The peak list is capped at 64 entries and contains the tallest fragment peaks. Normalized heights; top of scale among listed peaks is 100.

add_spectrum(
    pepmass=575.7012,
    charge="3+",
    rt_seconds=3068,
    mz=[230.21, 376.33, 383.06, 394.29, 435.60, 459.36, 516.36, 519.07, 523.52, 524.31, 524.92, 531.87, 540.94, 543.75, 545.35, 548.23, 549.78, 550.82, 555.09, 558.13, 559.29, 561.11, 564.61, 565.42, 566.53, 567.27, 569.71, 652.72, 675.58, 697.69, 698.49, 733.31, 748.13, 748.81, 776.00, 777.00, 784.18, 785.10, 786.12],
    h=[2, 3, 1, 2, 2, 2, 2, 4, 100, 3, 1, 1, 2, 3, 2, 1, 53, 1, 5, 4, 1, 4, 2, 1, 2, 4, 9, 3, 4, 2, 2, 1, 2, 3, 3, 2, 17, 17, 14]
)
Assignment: [+229.1629]-TSYLNALK[+229.1629]K[+229.1629], 0.90
Chemical formula: C71[13C]12H140N15[15N]3O20
Calculated monoisotopic mass: 1724.0805 Da
Intensity explained: 6%
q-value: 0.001
From protein: FERM domain-containing protein 4A (Frmd4a, Q8BIE6)
Protein's organism: Mus musculus
Measured neutral mass: 1724.082 Da
Order not shown by the fragments: T1-L4, N5-K8
Peak assignments:
| m/z | ion |
|---|---|
| 376.33 | y1 |
| 516.36 | y5^2 |
| 569.71 | prec-H2O^3 |
| 675.58 | b8^2 |

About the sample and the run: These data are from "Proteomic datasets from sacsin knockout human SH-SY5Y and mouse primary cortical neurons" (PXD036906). Sample source (organism): Mus musculus. Proteins were subjected to digestion with trypsin. These are CID spectra. Fragment tolerance: 0.5 m/z.